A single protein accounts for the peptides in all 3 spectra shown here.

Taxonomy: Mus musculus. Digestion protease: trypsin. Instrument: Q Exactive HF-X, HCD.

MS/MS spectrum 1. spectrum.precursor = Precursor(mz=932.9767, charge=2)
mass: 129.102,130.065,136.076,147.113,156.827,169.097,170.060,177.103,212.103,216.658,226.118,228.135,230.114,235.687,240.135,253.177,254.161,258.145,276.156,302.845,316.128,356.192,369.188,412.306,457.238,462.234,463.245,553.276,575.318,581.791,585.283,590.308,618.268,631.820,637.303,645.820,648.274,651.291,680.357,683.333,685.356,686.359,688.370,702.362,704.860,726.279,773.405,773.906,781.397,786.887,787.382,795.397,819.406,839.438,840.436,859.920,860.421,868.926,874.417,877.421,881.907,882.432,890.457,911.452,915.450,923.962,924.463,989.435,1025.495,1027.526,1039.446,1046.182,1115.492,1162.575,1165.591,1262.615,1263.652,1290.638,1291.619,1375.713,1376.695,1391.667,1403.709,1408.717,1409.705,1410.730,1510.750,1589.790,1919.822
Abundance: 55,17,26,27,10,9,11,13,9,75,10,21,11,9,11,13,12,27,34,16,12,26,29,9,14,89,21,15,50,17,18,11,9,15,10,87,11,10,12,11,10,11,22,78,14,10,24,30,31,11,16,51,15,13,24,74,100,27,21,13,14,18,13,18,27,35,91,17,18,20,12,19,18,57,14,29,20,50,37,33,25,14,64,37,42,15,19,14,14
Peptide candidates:
- LNQTPERWHQLWEK [0.99]
Assignments: 129.102 [y1-H2O]; 147.113 [y1]; 212.103 [internal-QT-H2O]; 228.135 [b2]; 230.114 [internal-QT]; 258.145 [y2-H2O]; 276.156 [y2]; 316.128 [internal-WE]; 356.192 [b3]; 457.238 [b4]; 462.234 [y3]; 575.318 [y4]; 581.791 [b9++]; 637.303 [b10-NH3++]; 645.820 [b10++]; 683.333 [b6]; 686.359 [y5-NH3]; 702.362 [b11++]; 704.860 [y10++]; 786.887 [b12-NH3++]; 787.382 [b12-NH3++ iso1]; 795.397 [b12++]; 819.406 [y12++]; 839.438 [b7]; 840.436 [y6]; 859.920 [b13++]; 860.421 [b13++ iso1]; 923.962 [prec-H2O++]; 924.463 [prec-NH3++]; 1162.575 [b9]; 1165.591 [y8-NH3]; 1290.638 [b10]; 1391.667 [y10-NH3]; 1403.709 [b11]; 1408.717 [y10]; 1589.790 [b12]

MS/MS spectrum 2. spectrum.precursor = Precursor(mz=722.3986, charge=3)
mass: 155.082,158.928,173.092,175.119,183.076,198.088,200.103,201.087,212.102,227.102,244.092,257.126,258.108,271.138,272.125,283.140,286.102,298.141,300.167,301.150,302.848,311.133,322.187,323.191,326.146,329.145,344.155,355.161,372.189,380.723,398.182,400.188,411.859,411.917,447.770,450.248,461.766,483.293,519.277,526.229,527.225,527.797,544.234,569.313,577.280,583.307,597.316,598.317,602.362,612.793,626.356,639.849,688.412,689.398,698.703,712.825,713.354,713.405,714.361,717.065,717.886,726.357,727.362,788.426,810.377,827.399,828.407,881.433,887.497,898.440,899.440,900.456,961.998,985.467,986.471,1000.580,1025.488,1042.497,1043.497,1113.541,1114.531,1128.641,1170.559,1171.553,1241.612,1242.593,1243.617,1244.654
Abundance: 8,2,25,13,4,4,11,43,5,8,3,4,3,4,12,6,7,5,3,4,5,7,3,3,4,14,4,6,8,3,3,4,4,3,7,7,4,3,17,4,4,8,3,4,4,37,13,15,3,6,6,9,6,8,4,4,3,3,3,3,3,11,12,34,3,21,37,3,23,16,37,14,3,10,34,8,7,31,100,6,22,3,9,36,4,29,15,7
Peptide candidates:
- ILFRGTPHDQLVGEQTVVR [0.99]
Assignments: 175.119 [y1]; 461.766 [b8++]; 519.277 [b9++]; 583.307 [b10++]; 602.362 [y5]; 639.849 [b11++]; 688.412 [b6]; 689.398 [b12++]; 713.405 [y6-H2O]; 717.886 [b13++]; 788.426 [y7]; 887.497 [y8]; 1000.580 [y9]; 1128.641 [y10]

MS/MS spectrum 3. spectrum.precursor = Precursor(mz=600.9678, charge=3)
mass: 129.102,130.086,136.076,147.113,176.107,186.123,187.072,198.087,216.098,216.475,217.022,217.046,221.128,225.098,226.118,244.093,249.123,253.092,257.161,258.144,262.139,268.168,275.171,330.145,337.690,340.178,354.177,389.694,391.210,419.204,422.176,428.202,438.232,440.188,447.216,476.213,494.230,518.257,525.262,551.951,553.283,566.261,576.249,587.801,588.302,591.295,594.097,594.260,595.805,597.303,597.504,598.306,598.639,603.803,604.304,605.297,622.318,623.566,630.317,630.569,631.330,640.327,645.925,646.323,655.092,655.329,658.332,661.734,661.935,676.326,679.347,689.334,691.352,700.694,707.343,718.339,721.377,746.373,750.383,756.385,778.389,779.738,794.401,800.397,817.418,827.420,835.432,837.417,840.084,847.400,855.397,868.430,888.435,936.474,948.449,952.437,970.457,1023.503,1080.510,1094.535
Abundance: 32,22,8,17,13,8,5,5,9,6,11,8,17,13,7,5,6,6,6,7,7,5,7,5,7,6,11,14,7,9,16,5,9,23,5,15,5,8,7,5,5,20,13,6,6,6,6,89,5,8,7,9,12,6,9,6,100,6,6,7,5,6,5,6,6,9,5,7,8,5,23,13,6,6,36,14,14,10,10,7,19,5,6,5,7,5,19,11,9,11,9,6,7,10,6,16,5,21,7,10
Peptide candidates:
- HSAGSPGIASTNVPSYQK [0.99]
Assignments: 129.102 [y1-H2O]; 130.086 [y1-NH3]; 136.076 [immonium Y]; 147.113 [y1]; 198.087 [internal-TN-H2O]; 216.098 [internal-TN]; 225.098 [b2]; 257.161 [y2-H2O]; 258.144 [y2-NH3]; 275.171 [y2]; 354.177 [b8++]; 389.694 [b9++]; 422.176 [b5-H2O]; 438.232 [y3]; 440.188 [b5]; 476.213 [internal-PSYQ]; 525.262 [y4]; 576.249 [b7-H2O]; 594.260 [b7]; 595.805 [y11-NH3++]; 604.304 [y5-H2O]; 605.297 [y5-NH3]; 622.318 [y5]; 689.334 [b8-H2O]; 707.343 [b8]; 721.377 [y6]; 778.389 [b9]; 817.418 [y7-H2O]; 835.432 [y7]; 847.400 [b10-H2O]; 936.474 [y8]; 948.449 [b11-H2O]; 1023.503 [y9]; 1080.510 [b12]; 1094.535 [y10]
Another precursor seems to contribute: FTDSAIAM(+15.99)NSK, charge 2, m/z 600.78; its peaks: 249.123 [b2]; 566.261 [y5]; 679.347 [y6]; 750.383 [y7]; 952.437 [y9]

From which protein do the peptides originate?
Myotubularin-related protein 13 (Sbf2, E9PXF8).